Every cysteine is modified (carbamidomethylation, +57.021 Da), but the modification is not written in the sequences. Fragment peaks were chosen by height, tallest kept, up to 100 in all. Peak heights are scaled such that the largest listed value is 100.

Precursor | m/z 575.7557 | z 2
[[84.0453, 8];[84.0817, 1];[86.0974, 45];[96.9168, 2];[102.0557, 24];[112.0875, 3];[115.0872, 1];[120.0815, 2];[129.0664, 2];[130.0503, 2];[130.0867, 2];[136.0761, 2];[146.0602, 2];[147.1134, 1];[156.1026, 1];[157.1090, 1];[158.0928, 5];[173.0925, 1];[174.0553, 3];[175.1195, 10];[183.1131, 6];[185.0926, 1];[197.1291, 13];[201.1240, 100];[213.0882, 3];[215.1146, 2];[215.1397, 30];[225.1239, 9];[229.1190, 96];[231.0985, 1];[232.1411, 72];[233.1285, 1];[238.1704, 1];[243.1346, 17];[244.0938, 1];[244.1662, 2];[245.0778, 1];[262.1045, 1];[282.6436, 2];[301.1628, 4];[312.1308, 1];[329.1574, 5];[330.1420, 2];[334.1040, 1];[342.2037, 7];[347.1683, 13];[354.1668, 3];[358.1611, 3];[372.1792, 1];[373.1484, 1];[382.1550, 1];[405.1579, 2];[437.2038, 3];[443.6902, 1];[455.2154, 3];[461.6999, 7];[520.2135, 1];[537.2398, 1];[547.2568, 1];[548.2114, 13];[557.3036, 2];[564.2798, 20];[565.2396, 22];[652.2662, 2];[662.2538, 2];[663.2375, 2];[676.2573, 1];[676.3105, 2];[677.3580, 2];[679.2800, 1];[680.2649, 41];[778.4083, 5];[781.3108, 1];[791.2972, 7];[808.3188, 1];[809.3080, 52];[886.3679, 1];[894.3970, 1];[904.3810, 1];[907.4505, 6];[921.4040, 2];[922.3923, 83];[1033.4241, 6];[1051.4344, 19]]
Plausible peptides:
* VELQCECGR (90%)
Mods: only the fixed ones
Elemental formula: C44H75N15O17S2
Precursor mass error: +5.4 ppm
Intensity explained: 73%
Cleavages seen: 5 of 8
Organism: Homo sapiens
Measured neutral mass: 1149.497 Da
Order not shown by the fragments: Q4-C7
Annotation: 175.12 (y(1)), 232.14 (y(2)), 809.31 (y(6)), 405.16 (y(6) 2+), 922.39 (y(7)), 461.70 (y(7) 2+), 1051.43 (y(8)), 229.12 (b(2)), 342.20 (b(3)), 157.11 (y(1)-H2O), 158.09 (y(1)-NH3), 215.11 (y(2)-NH3), 663.24 (y(5)-H2O), 791.30 (y(6)-H2O), 904.38 (y(7)-H2O), 1033.42 (y(8)-H2O), 201.12 (a(2)), 215.14 (internal-EL-CO), 225.12 (internal-EL-H2O), 243.13 (internal-EL), 84.05 (immonium E-H2O), 86.10 (immonium L/I), 102.06 (immonium E), 112.09 (immonium R-NH3)

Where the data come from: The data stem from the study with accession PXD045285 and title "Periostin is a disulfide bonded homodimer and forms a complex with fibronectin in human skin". Sample origin: Homo sapiens. Conditions of this sample: material: skin; fraction: upper gel band. Peptides were generated by digestion with trypsin. Spectra were acquired by HCD fragmentation; the instrument was Orbitrap Eclipse.